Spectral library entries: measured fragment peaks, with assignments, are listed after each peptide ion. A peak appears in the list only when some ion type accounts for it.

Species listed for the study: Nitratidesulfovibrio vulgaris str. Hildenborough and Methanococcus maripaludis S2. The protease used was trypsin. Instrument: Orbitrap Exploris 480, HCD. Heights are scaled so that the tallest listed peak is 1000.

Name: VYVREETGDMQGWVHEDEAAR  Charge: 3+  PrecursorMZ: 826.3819
(101.071,113) imm Q
(104.053,163) imm M
(110.072,272) imm H
(136.076,76) imm Y
(159.092,661) imm W
(175.120,194) y1
(235.145,141) a2
(244.109,68) internal GW
(263.140,113) b2
(317.194,138) y3
(414.188,1000) y7²⁺
(446.238,288) y4
(463.722,326) y8²⁺
(525.252,118) b9²⁺
(556.761,143) y9²⁺
(561.265,309) y5
(585.273,259) y10²⁺
(640.790,120) y11-NH3²⁺
(654.798,95) b11²⁺
(672.296,58) y6-H2O
(683.312,207) b12²⁺
(690.309,655) y6
(714.823,280) y12²⁺
(820.711,508) precursor-NH3³⁺
(851.366,62) y15²⁺
(877.450,66) b7
(894.418,135) b15²⁺
(926.438,711) y8
(958.940,87) b16²⁺
(1016.456,118) b17²⁺
(1049.495,747) b9
(1112.517,142) y9
(1152.513,89) y10-NH3
(1169.541,406) y10
(1180.536,298) b10
(1280.602,64) a11
(1297.598,62) y11
(1308.593,198) b11
(1365.618,460) b12
(1551.693,136) b13
(1650.775,156) b14
P(correct): 0.99

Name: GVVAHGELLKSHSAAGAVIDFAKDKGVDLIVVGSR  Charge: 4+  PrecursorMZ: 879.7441
(110.072,165) imm H
(120.081,166) imm F
(129.103,573) a2
(157.097,131) b2
(256.167,342) b3
(436.270,197) a5
(464.264,340) b5
(517.312,162) y5
(571.853,152) y11²⁺
(614.847,324) b12²⁺
(658.367,256) b13²⁺
(693.419,143) y13²⁺
(693.888,326) b14²⁺
(729.401,323) b15²⁺
(743.482,230) y7
(763.412,176) b8
(792.092,172) b24³⁺
(793.432,201) b17²⁺
(793.937,231) b17²⁺+i
(802.465,395) y15²⁺
(809.117,171) y24³⁺
(815.955,158) y32⁴⁺
(816.204,364) y32⁴⁺+i
(834.802,397) b25³⁺
(840.725,294) y33⁴⁺
(840.970,400) y33⁴⁺+i
(842.966,202) b18²⁺
(858.510,233) y8
(875.243,663) precursor-H2O⁴⁺
(875.491,1000) precursor-NH3⁴⁺
(875.741,819) precursor-NH3⁴⁺+i
(899.501,124) b19²⁺
(916.523,180) y17²⁺
(957.033,294) b20²⁺
(966.054,158) y18²⁺
(1014.599,538) y10
(1018.240,543) y30³⁺
(1030.089,404) y20²⁺
(1063.926,577) y31³⁺
(1065.605,412) y21²⁺
(1087.604,330) y32³⁺
(1101.137,368) y22²⁺
(1142.696,158) y11
(1144.645,505) y23²⁺
(1257.711,267) y12
P(correct): 0.99

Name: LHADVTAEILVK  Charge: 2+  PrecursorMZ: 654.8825
(102.055,79) imm E
(110.072,328) imm H
(129.103,408) y1-H2O
(130.087,135) y1-NH3
(147.113,288) y1
(185.166,89) internal LV-CO
(201.125,45) internal VT
(209.105,71) internal HA
(213.162,50) internal LV
(223.156,268) a2
(246.183,174) y2
(251.151,1000) b2
(322.189,265) b3
(359.267,132) y3
(419.208,94) b8²⁺
(437.215,120) b4
(472.352,111) y4
(508.291,61) a5
(536.286,115) b5
(589.329,50) y11-H2O²⁺
(598.341,714) y11²⁺
(708.366,63) b7
(773.486,158) y7
(837.414,442) b8
(872.556,116) y8
(950.498,354) b9
(987.576,296) y9
(1058.613,919) y10
(1063.592,136) b10
P(correct): 0.99

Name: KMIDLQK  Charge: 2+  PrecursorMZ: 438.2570
(101.071,96) imm Q
(101.107,54) a1
(104.053,63) imm M
(129.102,1000) y1-H2O
(130.087,161) y1-NH3
(147.113,299) y1
(229.119,47) internal ID
(243.115,58) b2-NH3
(257.161,74) y2-H2O
(258.145,116) y2-NH3
(260.141,42) b2
(275.172,112) y2
(342.202,39) internal IDL
(357.175,42) internal DLQ
(360.159,153) internal MID
(373.228,40) b3
(388.256,194) y3
(429.742,357) precursor-NH3²⁺
(471.227,124) b4-NH3
(473.244,65) internal MIDL
(486.256,37) y4-NH3
(488.257,145) b4
(503.283,186) y4
(584.311,52) b5-NH3
(601.338,154) b5
(616.368,550) y5
(712.373,52) b6-NH3
(729.395,56) b6
(730.384,102) y6-NH3
(747.409,771) y6
P(correct): 0.99

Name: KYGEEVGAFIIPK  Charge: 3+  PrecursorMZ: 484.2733
(101.071,71) internal GA-CO
(102.055,107) imm E
(120.081,480) imm F
(129.067,45) internal GA
(129.103,195) y1-H2O
(130.087,29) y1-NH3
(136.077,28) imm Y
(147.113,89) y1
(187.072,28) internal GE
(191.119,57) internal AF-CO
(219.115,47) internal AF
(226.157,104) y2-H2O
(233.166,101) internal FI-CO
(244.167,1000) y2
(261.161,83) internal FI
(276.135,156) internal GAF
(292.169,28) b2
(298.106,23) internal GEE-H2O
(309.206,134) y5²⁺
(316.116,51) internal GEE
(332.199,57) internal AFI
(350.136,23) internal YGE
(357.251,302) y3
(375.205,27) internal VGAF
(389.220,288) internal GAFI
(460.219,62) b4-H2O
(470.336,239) y4
(478.232,149) b4
(579.283,115) a5
(589.262,123) b5-H2O
(607.275,787) b5
(617.405,311) y5
(678.347,48) a6
(706.345,106) b6
(745.471,376) y7
(763.364,251) b7
(816.389,34) b8-H2O
(834.404,187) b8
(981.479,112) b9
(1094.565,39) b10
P(correct): 0.99